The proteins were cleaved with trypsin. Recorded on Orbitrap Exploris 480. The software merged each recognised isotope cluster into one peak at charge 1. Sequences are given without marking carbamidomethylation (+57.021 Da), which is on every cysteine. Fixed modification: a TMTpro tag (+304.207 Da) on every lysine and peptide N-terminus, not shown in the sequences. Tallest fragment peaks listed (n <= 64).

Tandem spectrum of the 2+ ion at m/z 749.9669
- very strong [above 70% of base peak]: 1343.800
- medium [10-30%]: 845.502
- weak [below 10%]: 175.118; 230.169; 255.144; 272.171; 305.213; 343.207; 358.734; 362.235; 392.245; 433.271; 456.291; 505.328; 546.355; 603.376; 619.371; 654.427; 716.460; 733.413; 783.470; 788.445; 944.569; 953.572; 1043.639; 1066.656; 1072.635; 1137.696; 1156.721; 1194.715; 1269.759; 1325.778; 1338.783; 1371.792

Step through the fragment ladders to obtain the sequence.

For the precursor at m/z 749.9669 in charge state 2+, the neutral mass is 1497.919 Da.

Reading the y ions from the C-terminus, with water plus a proton (19.018) as the start:
y1 175.118: +156.100 = R
y2 272.171: +97.053 = P
y3 343.207: +71.036 = A
y4 456.291: +113.084 = L/I
y6 654.427: +198.136 = a mass that would fit V + V
y7 783.470: +129.043 = E
y9 953.572: +170.102 = a mass that would fit A + V, or G + L/I
y10 1066.656: +113.084 = L/I
y11 1137.696: +71.040 = A
MH+ minus the last y ion: 361.23 = G with the terminal +304.21

Starting from a proton (1.007), the b series reads from the N-terminus:
b1 362.235: +361.228 = G with the terminal +304.21
b2 433.271: +71.036 = A
b3 546.355: +113.084 = L/I
b4 603.376: +57.021 = G
b5 716.460: +113.084 = L/I
b6 845.502: +129.042 = E
b7 944.569: +99.067 = V
b8 1043.639: +99.070 = V
b9 1156.721: +113.082 = L/I
Subtract the last b ion from the whole peptide (MH+, less water): 324.19 = a stretch that the mass alone does not identify

So the match is GALGLEVVLAPR, and its mass works out to 1497.920 Da. Caveat: nothing in these steps tells L from I.

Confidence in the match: 0.99
What each peak is:
175.118  y1
255.144  y2-NH3
272.171  y2
305.213  cleaved tag
343.207  y3
362.235  b1
433.271  b2
456.291  y4
546.355  b3
603.376  b4
654.427  y6
716.460  b5
783.470  y7
845.502  b6
944.569  b7
953.572  y9
1043.639  b8
1066.656  y10
1137.696  y11
1156.721  b9